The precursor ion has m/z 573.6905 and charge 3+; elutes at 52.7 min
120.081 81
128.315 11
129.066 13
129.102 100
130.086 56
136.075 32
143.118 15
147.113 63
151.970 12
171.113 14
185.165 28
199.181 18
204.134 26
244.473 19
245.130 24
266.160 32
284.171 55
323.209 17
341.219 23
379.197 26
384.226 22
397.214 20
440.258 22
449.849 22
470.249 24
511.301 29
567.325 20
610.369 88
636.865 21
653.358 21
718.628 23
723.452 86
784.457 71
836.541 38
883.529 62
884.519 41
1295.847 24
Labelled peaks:
mz,ion
129.066,int. AG
129.102,y1-H2O
130.086,y1-NH3
143.118,int. VA-CO
147.113,y1
171.113,int. VA
266.160,y2-H2O
284.171,y2
341.219,int. LVAG
384.226,b8-NH3++
440.258,y4
511.301,y5
610.369,y6
653.358,b7-H2O
723.452,y7
784.457,b8
836.541,y8
883.529,b9
Suggested sequence: SSLKPGTIVILVAGVHK
ID confidence: 99%
Molecular formula: C79H139N21O21 | Mass error: +2.5 ppm | Intensity explained: 62% | Bonds covered: 8 of 16 | From protein: Large ribosomal subunit protein eL6 (LOC103511780, A0A3Q0IY46) | Measured neutral mass: 1718.050 Da | Order not fixed by the main ion series: S1-I8, G14-V15

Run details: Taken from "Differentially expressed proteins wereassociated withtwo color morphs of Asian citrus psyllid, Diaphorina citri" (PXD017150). The sample was sourced from Diaphorina citri. The study compares protein profiles of blue and non-blue (gray and yellow) color morphs of the Asian citrus psyllid, which differ in flight capacity and in how efficiently they transmit the Huanglongbing-associated bacterium. It also asks how infection with that bacterium changes the abundance of immunity-related proteins in each morph. Protease used: trypsin. Instrument | Q Exactive.